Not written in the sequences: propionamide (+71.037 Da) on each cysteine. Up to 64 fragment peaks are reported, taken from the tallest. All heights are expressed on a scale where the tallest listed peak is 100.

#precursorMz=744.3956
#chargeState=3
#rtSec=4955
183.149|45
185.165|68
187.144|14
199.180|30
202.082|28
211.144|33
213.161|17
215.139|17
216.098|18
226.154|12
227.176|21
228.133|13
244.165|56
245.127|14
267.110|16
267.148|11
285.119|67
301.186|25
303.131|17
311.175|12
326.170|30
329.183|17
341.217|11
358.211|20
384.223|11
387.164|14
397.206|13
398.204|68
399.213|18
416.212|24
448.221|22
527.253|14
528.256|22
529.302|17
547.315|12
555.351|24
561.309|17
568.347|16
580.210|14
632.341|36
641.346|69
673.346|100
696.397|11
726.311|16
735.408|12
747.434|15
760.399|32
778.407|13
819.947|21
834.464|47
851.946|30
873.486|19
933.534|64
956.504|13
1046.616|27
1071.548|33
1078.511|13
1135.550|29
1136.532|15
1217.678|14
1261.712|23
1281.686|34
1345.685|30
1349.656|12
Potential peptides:
#1 NSTIIFPLPIDM[+15.9949]LQAIM[+15.9949]GPK | near certain
PTMs: oxidation on M12 and oxidation on M17
Elemental formula: C101H167N23O29S2
Calculated mass: 2230.1741 Da
Error: -4.1 ppm
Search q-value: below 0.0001
Source protein: STOM protein (STOM, A8E4P3)
Measured neutral mass: 2230.165 Da
Order taken from the database: N1-S2, P7-L8, P9-I10, D11-M12, P19-K20
Explained peaks: 673.346 y12++ | 641.346 y12-CH4SO++ | 398.204 b4-H2O | 285.119 b3-H2O | 244.165 y2 | 183.149 PL-CO internal | 632.341 y6 | 1281.686 y12-CH4SO | 211.144 PL internal | 1071.548 y10-CH4SO | 760.399 y7 | 326.170 PID internal | 1345.685 y12 | 851.946 y15++ | 1135.550 y10 | 202.082 b2 | 301.186 y3 | 416.212 b4 | 448.221 y4 | 819.947 y15-CH4SO++ | 358.211 IFP internal | 873.486 y8 | 216.098 y4-NH3++ | 561.309 y5 | 303.131 b3 | 529.302 b5 | 215.139 TI internal | 568.347 y6-CH4SO | 187.144 TI-CO internal | 245.127 FP internal | 778.407 y14++ | 956.504 y17-NH3++ | 226.154 y2-H2O | 384.223 y4-CH4SO
Likely interfering peptide: LISQIVSSITASLR (2+, m/z 744.44): 227.176 b2 | 555.351 b5 | 747.434 y7 | 834.464 y8 | 933.534 y9 | 1046.616 y10 | 1261.712 y12

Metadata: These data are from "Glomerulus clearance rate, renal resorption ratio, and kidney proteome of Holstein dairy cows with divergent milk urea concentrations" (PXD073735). Source organism: Bos taurus. Sample details: strain: German Holstein; material: kidney cortex and medulla; medium: total mixed ration, 15% crude protein. Protease for the digest: trypsin. Note that the instrument was Q Exactive HF.